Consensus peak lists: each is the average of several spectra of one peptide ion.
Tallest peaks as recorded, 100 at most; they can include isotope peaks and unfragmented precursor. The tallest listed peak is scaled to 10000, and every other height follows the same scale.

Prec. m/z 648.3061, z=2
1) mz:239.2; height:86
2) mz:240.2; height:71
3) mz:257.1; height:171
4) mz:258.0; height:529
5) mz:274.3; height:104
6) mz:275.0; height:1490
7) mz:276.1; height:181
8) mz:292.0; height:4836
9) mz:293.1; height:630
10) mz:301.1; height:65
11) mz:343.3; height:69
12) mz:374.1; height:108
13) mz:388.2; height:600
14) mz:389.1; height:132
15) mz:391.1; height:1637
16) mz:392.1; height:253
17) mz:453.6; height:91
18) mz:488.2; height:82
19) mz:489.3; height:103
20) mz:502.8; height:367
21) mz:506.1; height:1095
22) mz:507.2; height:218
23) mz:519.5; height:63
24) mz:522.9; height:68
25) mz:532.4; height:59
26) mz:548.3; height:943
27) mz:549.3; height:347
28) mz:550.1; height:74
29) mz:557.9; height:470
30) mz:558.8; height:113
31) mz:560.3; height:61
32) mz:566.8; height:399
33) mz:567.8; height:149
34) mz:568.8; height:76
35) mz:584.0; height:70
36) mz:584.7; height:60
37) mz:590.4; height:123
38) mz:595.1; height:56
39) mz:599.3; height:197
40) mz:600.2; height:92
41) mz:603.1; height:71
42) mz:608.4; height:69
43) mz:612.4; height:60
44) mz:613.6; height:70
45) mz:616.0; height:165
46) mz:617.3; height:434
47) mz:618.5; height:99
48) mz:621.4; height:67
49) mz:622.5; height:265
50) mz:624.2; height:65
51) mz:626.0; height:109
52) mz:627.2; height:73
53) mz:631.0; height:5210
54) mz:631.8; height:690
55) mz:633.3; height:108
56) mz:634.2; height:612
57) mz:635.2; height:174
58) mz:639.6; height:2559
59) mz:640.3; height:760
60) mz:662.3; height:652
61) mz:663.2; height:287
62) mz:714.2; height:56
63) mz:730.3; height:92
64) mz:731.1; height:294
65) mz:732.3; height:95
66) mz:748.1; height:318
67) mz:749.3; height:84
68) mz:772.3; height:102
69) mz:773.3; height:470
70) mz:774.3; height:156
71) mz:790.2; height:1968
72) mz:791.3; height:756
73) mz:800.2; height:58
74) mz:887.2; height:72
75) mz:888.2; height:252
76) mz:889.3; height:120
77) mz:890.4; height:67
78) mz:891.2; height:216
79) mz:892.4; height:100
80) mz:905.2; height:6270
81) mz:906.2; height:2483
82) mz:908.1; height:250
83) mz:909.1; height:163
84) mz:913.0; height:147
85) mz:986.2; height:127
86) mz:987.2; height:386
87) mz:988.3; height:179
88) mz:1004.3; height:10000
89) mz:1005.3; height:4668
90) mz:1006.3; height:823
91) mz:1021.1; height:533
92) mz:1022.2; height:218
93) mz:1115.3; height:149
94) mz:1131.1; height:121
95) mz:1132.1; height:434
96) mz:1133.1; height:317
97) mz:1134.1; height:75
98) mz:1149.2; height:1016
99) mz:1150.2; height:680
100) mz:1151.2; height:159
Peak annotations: 1004.3: y8; 905.2: y7; 292.0: b2; 1005.3: y8 iso1; 906.2: y7 iso1; 790.2: y6; 391.1: b3; 275.0: y2 or b2-NH3; 506.1: b4; 1149.2: b9; 548.3: y4; 791.3: y6 iso1; 1150.2: b9 iso1; 662.3: y5; 634.2: b5; 388.2: y3; 258.0: y2-NH3; 773.3: y6-NH3; 617.3: b5-NH3; 566.8: y9++; 502.8: y8++; 549.3: y4 iso1; 748.1: b6; 731.1: b6-NH3; 663.2: y5 iso1; 392.1: b3 iso1; 888.2: y7-NH3; 908.1: b7; 507.2: b4 iso1; 891.2: b7-NH3; 635.2: b5 iso1; 909.1: b7 iso1; 774.3: y6-NH3 iso1; 389.1: y3 iso1; 889.3: y7-NH3 iso1
Leading candidate: YQVDQNC(cam)LQK
ID confidence: 99%
PTMs: carbamidomethylation on C7 | Calculated monoisotopic mass: 1294.5976 Da | Matched intensity: 71% | Bonds covered: 8 of 9 | Protein: Phosphoethanolamine transferase EptA (eptA, P30845) | Residues the ladder does not order: L8-Q9

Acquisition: The sample comes from Escherichia coli. Spectra were acquired by CID fragmentation. Fragments were measured at unit resolution, so match them within 0.5 m/z.